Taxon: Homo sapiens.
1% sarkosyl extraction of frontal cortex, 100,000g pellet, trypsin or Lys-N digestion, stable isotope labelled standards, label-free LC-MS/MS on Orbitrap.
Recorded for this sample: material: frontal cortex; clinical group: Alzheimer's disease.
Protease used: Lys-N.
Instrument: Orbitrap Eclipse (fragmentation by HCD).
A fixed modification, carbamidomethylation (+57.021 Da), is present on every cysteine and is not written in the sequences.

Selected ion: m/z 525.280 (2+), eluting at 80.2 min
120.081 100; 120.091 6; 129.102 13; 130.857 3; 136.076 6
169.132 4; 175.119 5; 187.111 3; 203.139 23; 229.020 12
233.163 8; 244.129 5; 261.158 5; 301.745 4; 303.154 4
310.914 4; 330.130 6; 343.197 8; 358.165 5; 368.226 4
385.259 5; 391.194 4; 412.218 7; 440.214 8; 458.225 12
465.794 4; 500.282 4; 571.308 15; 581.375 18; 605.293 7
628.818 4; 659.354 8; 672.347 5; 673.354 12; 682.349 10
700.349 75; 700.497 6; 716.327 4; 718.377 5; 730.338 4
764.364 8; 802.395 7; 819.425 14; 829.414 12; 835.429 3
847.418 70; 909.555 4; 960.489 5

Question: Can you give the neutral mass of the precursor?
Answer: Neutral mass = 2 × (m/z − 1.00728) = 1048.545 Da.

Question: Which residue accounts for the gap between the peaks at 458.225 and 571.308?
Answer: Between the peaks lies a gap of 113.083, matching leucine or isoleucine (L/I), for which the residue mass is 113.084.

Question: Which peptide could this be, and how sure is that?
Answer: KDVDLEFLA - 99%

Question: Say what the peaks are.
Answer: 120.081 immonium F | 203.139 y(2) | 233.163 int. FL-CO | 244.129 b(2) | 261.158 int. FL | 330.130 int. DVD | 343.197 b(3) | 440.214 b(4)-H2O | 458.225 b(4) | 571.308 b(5) | 700.349 b(6) | 819.425 a(7) | 829.414 b(7)-H2O | 847.418 b(7)

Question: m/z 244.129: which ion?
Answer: m/z 244.129 represents b(2), namely the first 2 residues (KD), charge 1+.

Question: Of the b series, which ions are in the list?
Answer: b2, b3, b4, b5, b6 and b7.

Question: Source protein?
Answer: Transitional endoplasmic reticulum ATPase (VCP, P55072), residues 668 to 676.

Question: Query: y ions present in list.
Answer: y2.